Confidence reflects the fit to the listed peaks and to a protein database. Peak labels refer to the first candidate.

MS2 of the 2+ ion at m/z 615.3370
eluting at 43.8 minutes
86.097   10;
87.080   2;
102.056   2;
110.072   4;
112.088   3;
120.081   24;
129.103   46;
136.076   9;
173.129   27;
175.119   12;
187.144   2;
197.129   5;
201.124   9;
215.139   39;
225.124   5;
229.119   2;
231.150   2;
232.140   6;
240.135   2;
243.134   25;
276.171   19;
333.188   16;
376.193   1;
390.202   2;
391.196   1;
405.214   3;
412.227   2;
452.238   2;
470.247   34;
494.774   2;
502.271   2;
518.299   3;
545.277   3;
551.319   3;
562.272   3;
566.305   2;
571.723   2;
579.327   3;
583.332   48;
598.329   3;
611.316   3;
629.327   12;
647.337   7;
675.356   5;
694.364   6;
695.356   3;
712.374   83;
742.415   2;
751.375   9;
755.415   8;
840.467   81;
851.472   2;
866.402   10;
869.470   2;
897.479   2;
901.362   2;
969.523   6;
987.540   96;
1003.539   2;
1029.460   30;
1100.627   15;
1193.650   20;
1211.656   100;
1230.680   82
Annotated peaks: y1 +R at 175.12, y2 +G at 232.14, y3 +T at 333.19, y4 +H at 470.25, y5 +L at 583.33, y6 +E at 712.37, y7 +K at 840.47, y8 +F at 987.54, y9 +L at 1100.63, b2 +EL at 243.13, b3 +F at 390.20, b4 +K at 518.30, b5 +E at 647.34, b7 +LH at 897.48, y4-18 at 452.24, y5-17 at 566.31, y6-18 at 694.36, y7-17^2 at 412.23, y8-18 at 969.52, b2-18 at 225.12, b5-18 at 629.33, b6-18 at 742.42, a1 at 102.06, a2 at 215.14, int. FK at 276.17, int. FKE at 405.21, immonium L/I at 86.10, immonium H at 110.07, immonium R-17 at 112.09, immonium F at 120.08
Proposed peptide: ELFKELHTGR, near certain, 99%
Modified residues: none
Molecular formula: C55H88N16O16
Theoretical neutral mass: 1228.6564 Da
Precursor mass error: +2.5 ppm
Intensity explained: 58%
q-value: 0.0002
Source protein: Large subunit GTPase 1 homolog (LSG1, Q9H089)
Taxon: Homo sapiens
Measured neutral mass: 1228.659 Da
Likely also present: SIYDGDEFRK [z=2] - b2 at 201.12, y4 at 579.33, y6 at 751.38, y7 at 866.40, y8 at 1029.46

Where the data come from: The sample analysed here came from Homo sapiens. Conditions of this sample: extract: MHC class I immunoprecipitated peptides. A protease was not used on the sample before the peptides were measured. Instrument = orbitrap.